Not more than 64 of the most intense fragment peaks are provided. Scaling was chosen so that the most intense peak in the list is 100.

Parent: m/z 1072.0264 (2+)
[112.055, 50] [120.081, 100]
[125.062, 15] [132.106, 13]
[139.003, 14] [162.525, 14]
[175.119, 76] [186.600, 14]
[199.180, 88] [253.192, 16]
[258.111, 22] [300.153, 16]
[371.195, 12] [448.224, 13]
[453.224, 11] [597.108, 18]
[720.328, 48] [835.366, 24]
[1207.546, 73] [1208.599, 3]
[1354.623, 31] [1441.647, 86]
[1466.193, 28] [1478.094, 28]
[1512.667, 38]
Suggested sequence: IIEGAFASFTGTIDEVMADR (strong)
Modified residues: none | Chemical formula: C94H147N23O32S | Theoretical neutral mass: 2142.0303 Da | Backbone bonds with an ion: 7 of 19 | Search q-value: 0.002 | From protein: Transcription termination/antitermination protein NusG (nusG, S6A7Z4) | Residues: 140-159 | Stretches of unproven order: I1-F6, T10-I13, E15-D19
What each peak is:
- 120.081: Imm-F
- 175.119: y1
- 199.180: a2
- 300.153: internal-IEG
- 720.328: y6
- 835.366: y7
- 1207.546: y11
- 1354.623: y12
- 1441.647: y13
- 1512.667: y14

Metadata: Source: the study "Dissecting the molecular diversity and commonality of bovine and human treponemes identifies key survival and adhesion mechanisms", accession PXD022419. Experimental condition: organism: Treponema pedis; material: cell pellet. Cleavage enzyme: trypsin. Note that the instrument was Q Exactive.